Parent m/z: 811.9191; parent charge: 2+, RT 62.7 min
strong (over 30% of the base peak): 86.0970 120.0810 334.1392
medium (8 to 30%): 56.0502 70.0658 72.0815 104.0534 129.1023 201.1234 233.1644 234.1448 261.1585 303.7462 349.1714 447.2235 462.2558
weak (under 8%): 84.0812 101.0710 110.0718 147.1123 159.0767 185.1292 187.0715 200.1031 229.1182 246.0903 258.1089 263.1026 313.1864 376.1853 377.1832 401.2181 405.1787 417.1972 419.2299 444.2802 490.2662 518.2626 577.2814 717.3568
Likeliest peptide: ADFLAQVTSLDIDSK (0.99)
Chemical formula: C71H115N17O26 | Calculated monoisotopic mass: 1621.8199 Da | Bond coverage: 9 of 14 | Observed mass: 1621.824 Da | Residues the ladder does not order: A1-D2, Q6-L10
What each peak is: 72.0815 is imm V, 84.0812 is imm K-NH3, 86.0970 is imm L/I, 101.0710 is imm Q, 120.0810 is imm F, 129.1023 is y1-H2O, 147.1123 is y1, 159.0767 is a2, 185.1292 is int(LA), 187.0715 is b2, 200.1031 is int(AQ), 201.1234 is int(VT), 229.1182 is int(LD), 233.1644 is int(FL-CO), 234.1448 is y2, 261.1585 is int(FL), 263.1026 is int(DF), 313.1864 is int(LAQ), 334.1392 is b3, 349.1714 is y3, 376.1853 is int(DFL), 417.1972 is int(TSLD), 419.2299 is a4, 447.2235 is b4, 462.2558 is y4, 490.2662 is a5, 518.2626 is b5, 577.2814 is y5

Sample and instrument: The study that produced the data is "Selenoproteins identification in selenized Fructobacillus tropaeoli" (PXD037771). The sample was sourced from Fructobacillus tropaeoli. The digestion used trypsin. Acquisition details: instrument Q Exactive HF, fragmentation HCD.